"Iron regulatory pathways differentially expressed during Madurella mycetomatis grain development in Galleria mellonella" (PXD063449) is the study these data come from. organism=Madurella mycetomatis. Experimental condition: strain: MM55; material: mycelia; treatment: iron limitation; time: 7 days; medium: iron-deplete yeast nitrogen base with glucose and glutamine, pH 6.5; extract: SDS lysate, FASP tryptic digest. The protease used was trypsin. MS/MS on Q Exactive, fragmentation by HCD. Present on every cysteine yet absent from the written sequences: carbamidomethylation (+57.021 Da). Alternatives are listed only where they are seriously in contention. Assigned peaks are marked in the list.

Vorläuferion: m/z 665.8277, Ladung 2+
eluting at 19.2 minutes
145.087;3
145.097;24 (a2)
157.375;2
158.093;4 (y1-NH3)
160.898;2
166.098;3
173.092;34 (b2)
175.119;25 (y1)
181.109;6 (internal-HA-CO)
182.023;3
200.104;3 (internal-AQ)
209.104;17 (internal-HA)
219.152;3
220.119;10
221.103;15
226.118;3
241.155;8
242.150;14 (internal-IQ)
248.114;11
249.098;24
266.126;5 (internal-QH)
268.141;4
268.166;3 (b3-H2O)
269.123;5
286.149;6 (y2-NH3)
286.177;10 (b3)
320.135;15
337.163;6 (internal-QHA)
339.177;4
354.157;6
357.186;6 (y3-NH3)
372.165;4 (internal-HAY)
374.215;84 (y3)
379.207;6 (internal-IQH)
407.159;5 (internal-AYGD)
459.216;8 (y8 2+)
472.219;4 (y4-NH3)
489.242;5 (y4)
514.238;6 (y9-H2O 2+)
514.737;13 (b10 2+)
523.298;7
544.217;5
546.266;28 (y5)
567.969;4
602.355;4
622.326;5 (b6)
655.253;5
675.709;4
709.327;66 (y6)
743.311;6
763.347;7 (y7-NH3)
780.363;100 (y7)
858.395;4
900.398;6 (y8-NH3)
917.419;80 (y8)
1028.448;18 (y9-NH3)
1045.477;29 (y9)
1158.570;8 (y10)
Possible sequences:
1. TAIQHAYGDAQR - 0.99
Modified residues: none | Molecular formula: C56H87N19O19 | Calculated monoisotopic mass: 1329.6426 Da | Bond coverage: 10 of 11 | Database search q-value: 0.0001 | Species: Madurella mycetomatis | Measured neutral mass: 1329.641 Da | Residues whose order the peaks leave open: T1-A2